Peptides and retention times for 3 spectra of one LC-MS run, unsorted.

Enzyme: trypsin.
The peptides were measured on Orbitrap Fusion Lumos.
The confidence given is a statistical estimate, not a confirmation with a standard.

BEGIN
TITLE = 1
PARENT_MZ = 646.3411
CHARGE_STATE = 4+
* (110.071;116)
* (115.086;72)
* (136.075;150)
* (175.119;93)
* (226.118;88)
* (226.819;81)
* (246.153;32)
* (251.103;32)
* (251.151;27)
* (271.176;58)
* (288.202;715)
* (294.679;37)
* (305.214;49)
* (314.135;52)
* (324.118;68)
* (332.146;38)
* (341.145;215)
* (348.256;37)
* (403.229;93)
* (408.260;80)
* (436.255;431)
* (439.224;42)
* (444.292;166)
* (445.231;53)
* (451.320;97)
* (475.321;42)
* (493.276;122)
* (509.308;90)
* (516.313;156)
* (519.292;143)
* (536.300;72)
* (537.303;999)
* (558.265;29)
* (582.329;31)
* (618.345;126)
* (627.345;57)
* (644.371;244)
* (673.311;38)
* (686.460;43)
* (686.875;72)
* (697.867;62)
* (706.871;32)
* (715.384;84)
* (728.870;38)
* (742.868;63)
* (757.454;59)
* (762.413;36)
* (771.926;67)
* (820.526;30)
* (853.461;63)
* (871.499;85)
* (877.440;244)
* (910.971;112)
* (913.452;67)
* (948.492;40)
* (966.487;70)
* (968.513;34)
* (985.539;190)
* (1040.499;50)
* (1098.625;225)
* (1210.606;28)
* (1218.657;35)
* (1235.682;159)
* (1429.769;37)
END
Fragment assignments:
| m/z | ion |
|---|---|
| 175.119 | y1 |
| 288.202 | y2 |
| 403.229 | y3 |
| 516.313 | y4 |
| 644.371 | y5 |
| 757.454 | y6 |
| 871.499 | y7 |
| 985.539 | y8 |
| 493.276 | y8++ |
| 1098.625 | y9 |
| 1235.682 | y10 |
| 618.345 | y10++ |
| 686.875 | y11++ |
| 1429.769 | y12 |
| 715.384 | y12++ |
| 771.926 | y13++ |
| 853.461 | y14++ |
| 910.971 | y15++ |
| 436.255 | b1 |
| 537.303 | b2 |
| 762.413 | b4 |
| 877.440 | b5 |
| 1040.499 | b6 |
| 1210.606 | b8 |
| 742.868 | b10++ |
| 913.452 | b13++ |
| 271.176 | y2-NH3 |
| 627.345 | y5-NH3 |
| 968.513 | y8-NH3 |
| 1218.657 | y10-NH3 |
| 706.871 | y12-NH3++ |
| 966.487 | y16-NH3++ |
| 519.292 | b2-H2O |
| 408.260 | a1 |
| 509.308 | a2 |
| 226.118 | int. PQ |
| 251.151 | int. HL |
| 332.146 | int. GHH |
| 341.145 | int. PQD |
| 445.231 | int. IGHH |
| 110.071 | imm(H) |
| 136.075 | imm(Y) |
| 305.214 | cleaved tag |
Leading candidate: [TMTpro]-MTPQDYIGHHLNNLQLDLR
Match probability: 0.99
Retention time: 75.8 min

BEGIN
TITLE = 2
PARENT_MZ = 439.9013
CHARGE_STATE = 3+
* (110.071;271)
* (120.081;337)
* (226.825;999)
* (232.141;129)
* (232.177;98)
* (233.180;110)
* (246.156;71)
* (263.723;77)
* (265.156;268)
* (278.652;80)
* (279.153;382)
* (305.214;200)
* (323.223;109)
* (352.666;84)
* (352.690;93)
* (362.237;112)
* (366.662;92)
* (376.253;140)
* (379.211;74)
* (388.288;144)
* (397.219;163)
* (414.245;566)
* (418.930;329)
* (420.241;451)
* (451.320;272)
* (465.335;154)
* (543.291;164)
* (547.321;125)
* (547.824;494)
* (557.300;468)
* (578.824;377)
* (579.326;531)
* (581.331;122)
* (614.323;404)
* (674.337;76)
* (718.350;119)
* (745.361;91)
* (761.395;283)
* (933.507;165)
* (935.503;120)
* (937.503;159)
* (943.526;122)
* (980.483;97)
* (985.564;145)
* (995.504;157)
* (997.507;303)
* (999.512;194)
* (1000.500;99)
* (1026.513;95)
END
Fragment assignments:
| m/z | ion |
|---|---|
| 246.156 | y2 |
| 414.245 | y4 |
| 543.291 | y5 |
| 614.323 | y6 |
| 761.395 | y7 |
| 420.241 | b1 |
| 557.300 | b2 |
| 279.153 | b2++ |
| 352.690 | b3++ |
| 397.219 | y4-NH3 |
| 110.071 | imm(H) |
| 120.081 | imm(F) |
| 305.214 | cleaved tag |
Leading candidate: [TMTpro]-N[Deamidated]HFAEPAAR
Match probability: 0.99
Retention time: 35.4 min

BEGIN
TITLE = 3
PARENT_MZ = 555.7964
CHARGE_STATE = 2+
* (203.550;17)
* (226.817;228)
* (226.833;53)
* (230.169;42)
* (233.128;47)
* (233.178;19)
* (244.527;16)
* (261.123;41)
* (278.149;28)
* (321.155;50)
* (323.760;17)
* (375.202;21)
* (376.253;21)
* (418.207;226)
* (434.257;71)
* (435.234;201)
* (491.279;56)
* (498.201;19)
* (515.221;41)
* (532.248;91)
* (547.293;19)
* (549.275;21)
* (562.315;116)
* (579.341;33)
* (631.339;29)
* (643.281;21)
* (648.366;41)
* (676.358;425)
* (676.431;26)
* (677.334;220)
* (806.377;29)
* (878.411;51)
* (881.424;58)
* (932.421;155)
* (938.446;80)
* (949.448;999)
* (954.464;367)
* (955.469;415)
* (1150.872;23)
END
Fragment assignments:
| m/z | ion |
|---|---|
| 435.234 | y3 |
| 549.275 | y4 |
| 677.334 | y6 |
| 434.257 | b1 |
| 491.279 | b2 |
| 562.315 | b3 |
| 676.358 | b4 |
| 321.155 | y2-NH3 |
| 418.207 | y3-NH3 |
| 532.248 | y4-NH3 |
| 648.366 | a4 |
Leading candidate: [TMTpro]-Q[Deamidated]GANPYR
Match probability: 0.95
Retention time: 30.5 min